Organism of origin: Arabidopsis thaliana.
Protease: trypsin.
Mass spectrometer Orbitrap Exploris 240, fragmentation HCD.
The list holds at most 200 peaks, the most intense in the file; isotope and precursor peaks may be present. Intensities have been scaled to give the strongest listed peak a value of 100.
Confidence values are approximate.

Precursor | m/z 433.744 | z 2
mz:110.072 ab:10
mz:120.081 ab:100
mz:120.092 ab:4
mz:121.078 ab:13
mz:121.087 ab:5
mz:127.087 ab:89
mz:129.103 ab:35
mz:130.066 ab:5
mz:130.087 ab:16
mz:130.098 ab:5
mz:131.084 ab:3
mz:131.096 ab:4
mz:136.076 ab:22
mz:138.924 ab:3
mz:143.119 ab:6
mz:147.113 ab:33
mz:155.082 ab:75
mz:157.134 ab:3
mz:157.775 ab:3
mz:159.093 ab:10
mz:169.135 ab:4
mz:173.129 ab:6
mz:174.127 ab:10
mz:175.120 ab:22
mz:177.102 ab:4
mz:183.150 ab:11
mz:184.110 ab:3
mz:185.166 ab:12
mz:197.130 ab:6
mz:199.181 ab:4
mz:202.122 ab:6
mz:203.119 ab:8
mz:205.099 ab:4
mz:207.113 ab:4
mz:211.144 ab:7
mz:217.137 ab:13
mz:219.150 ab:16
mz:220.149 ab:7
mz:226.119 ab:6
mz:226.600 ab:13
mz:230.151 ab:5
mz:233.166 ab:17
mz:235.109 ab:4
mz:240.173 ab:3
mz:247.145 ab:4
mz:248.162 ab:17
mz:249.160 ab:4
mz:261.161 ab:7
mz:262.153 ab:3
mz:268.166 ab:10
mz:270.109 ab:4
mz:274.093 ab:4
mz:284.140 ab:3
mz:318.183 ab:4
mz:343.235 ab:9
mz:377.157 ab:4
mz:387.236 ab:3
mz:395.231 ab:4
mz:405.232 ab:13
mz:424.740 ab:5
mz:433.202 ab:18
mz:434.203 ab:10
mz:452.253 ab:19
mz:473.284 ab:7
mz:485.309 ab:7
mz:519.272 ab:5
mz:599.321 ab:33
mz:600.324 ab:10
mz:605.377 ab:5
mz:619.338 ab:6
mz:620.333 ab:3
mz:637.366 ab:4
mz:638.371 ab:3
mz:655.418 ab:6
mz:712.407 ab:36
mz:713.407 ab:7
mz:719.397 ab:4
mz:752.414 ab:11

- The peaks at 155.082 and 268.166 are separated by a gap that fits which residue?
  Here the gap is 113.084, a match for leucine or isoleucine (L/I) with its residue mass of 113.084.

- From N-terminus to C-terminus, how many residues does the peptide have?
  It has 8 residues.

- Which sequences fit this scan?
  GPLFGFTK - confident

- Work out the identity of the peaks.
  m/z 147.113: y1
m/z 248.162: y2
m/z 395.231: y3
m/z 452.253: y4
m/z 599.321: y5
m/z 712.407: y6
m/z 405.232: y7^2
m/z 155.082: b2
m/z 268.166: b3
m/z 129.103: y1-18
m/z 130.087: y1-17
m/z 230.151: y2-18
m/z 127.087: a2
m/z 240.173: a3
m/z 424.740: precursor-18^2
m/z 177.102: internal-FG-28
m/z 183.150: internal-PL-28
m/z 205.099: internal-FG
m/z 211.144: internal-PL
m/z 233.166: internal-LF-28
m/z 261.161: internal-LF
m/z 318.183: internal-LFG
m/z 120.081: F immonium
m/z 600.324: y5 13C
m/z 713.407: y6 13C

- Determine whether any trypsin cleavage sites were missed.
  No, none.

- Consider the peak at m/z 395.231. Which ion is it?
  m/z: 395.231 | Ion: y3 | Description: the last 3 residues (FTK), charge 1+

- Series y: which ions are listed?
  y1, y2, y3, y4, y5, y6 and y7.

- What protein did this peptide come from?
  Photosystem II 22 kDa protein, chloroplastic (PSBS, Q9XF91), residues 184 to 191; number of other genes with the same peptide: 1.